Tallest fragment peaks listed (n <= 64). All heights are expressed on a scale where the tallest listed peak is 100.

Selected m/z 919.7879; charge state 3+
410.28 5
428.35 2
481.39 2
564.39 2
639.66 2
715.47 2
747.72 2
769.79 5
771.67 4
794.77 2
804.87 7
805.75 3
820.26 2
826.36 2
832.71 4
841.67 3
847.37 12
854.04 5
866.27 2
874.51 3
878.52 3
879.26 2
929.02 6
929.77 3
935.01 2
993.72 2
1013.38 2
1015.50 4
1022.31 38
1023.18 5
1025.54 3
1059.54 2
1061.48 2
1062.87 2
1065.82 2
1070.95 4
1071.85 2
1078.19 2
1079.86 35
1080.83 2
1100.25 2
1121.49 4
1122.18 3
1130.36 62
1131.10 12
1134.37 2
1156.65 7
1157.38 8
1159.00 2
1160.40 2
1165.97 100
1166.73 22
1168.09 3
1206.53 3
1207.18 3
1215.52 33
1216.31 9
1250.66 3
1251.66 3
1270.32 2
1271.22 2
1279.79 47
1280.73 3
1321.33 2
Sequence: TVGAVATDGETFASATSTGGRWFALAGR
Confidence in the match: confident, 99%
PTMs: none | Calculated monoisotopic mass: 2756.3518 Da | Precursor error: -3.6 ppm | Intensity explained: 58% | Bonds covered: 9 of 27 | Neutral mass: 2756.342 Da
Fragment ions:
| m/z | ion |
|---|---|
| 410.28 | b5-H2O |
| 428.35 | b5 |
| 847.37 | y26-H2O 3+ |
| 878.52 | y17 2+ |
| 929.02 | y18 2+ |
| 993.72 | y19 2+ |
| 1022.31 | y20 2+ |
| 1079.86 | y21 2+ |
| 1130.36 | y22 2+ |
| 1157.38 | y23-NH3 2+ |
| 1165.97 | y23 2+ |
| 1215.52 | y24 2+ |
| 1250.66 | y25 2+ |

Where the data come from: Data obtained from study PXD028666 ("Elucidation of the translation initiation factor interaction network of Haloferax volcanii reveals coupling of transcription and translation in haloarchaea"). Taxonomy: Haloferax volcanii. Sample conditions: material: cytoplasmic extract, nickel affinity eluate; extract: His6-tag co-affinity isolation, tryptic digest. Digested with trypsin. Note that the data were acquired on LTQ Orbitrap Velos with CID fragmentation. Fragment tolerance: 0.5 m/z.